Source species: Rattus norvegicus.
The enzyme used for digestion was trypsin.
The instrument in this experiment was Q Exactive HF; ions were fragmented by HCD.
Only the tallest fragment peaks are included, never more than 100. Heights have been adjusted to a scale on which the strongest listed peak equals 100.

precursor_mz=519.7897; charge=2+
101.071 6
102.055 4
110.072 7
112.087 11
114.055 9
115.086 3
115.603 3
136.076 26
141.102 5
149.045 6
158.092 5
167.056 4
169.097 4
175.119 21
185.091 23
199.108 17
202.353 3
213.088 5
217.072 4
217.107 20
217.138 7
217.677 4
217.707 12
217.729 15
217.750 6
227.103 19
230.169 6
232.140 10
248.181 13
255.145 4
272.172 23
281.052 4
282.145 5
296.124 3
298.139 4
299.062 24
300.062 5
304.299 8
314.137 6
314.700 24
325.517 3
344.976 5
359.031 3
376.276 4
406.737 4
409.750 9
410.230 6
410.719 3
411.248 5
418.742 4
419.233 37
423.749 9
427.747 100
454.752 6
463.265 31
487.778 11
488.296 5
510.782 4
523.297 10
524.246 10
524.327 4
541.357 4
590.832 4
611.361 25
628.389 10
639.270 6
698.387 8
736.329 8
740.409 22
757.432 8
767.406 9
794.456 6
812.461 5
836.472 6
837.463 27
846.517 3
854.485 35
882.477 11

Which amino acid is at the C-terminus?
Arginine, symbol R.

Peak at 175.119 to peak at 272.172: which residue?
The match is proline (P): gap 97.053, residue mass 97.053.

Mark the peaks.
y1 = 175.119, y2 = 272.172, y4 = 541.357, y5 = 628.389, y5²⁺ = 314.700, y6 = 757.432, y7 = 854.485, y7²⁺ = 427.747, y8²⁺ = 463.265, b1 = 114.055, b2 = 185.091, b3 = 282.145, b7 = 767.406, y1-NH3 = 158.092, y2-NH3 = 255.145, y3-NH3 = 411.248, y4-NH3 = 524.327, y5-NH3 = 611.361, y6-NH3 = 740.409, y7-H2O = 836.472, y7-NH3 = 837.463, y7-H2O²⁺ = 418.742, y7-NH3²⁺ = 419.233, y8-NH3²⁺ = 454.752, p-H2O²⁺ = 510.782, int AP-CO = 141.102, int AP = 169.097, int PE-CO = 199.108, int PE = 227.103, int PES-H2O = 296.124, int APE = 298.139, int PES = 314.137, E immonium = 102.055, R-NH3 immonium = 112.087

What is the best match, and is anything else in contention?
- [Acetyl]-AAPESLRPR - 99%

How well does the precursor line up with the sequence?
Theoretical m/z 519.7882; mass error +2.9 ppm.

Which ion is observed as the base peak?
m/z 427.747 corresponds to y7²⁺, i.e. the last 7 residues (PESLRPR), charge 2+.

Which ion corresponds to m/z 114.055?
The signal at m/z 114.055 corresponds to b1, namely the first residue (A), charge 1+.

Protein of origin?
Na(+)/H(+) exchange regulatory cofactor NHE-RF2 (Nherf2, Q920G2), residues 2 to 10.